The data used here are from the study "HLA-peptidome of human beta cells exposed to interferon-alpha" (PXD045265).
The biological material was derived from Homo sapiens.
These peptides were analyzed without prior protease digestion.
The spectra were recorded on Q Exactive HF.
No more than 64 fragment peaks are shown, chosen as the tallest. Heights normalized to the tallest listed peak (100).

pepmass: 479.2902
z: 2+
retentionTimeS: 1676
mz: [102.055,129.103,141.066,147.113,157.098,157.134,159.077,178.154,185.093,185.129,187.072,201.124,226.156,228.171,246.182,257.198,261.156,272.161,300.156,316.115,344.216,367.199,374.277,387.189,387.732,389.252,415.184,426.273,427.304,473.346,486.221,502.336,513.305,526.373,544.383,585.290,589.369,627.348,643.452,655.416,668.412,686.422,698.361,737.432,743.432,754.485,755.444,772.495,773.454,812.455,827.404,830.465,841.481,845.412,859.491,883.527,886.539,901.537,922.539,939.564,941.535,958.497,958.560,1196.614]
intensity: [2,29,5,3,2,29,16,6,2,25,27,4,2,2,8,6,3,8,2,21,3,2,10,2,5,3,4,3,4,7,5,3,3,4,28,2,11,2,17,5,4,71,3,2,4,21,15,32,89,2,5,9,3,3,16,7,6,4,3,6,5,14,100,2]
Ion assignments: 129.103 = y1-H2O | 147.113 = y1 | 157.134 = a2 | 185.129 = b2 | 261.156 = y2 | 272.161 = b3 | 389.252 = y3 | 426.273 = int. PSLK | 502.336 = y4 | 589.369 = y5 | 668.412 = y6-H2O | 686.422 = y6 | 755.444 = y7-H2O | 773.454 = y7 | 886.539 = y8
Suggested sequence: ALSPSLKNK
Est. probability: 99%
Mods: none
Theoretical neutral mass: 956.5655 Da
Intensity explained: 40%
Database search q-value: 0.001
Taxon: Homo sapiens
Residues the ladder does not order: none
Likely interfering peptide: GEEVAVKKV, charge 2, m/z 479.78; its peaks: 187.072 = b2 | 246.182 = y2 | 316.115 = b3 | 374.277 = y3 | 415.184 = b4 | 473.346 = y4 | 486.221 = b5 | 544.383 = y5 | 585.290 = b6 | 643.452 = y6 | 772.495 = y7 | 841.481 = b8 | 901.537 = y8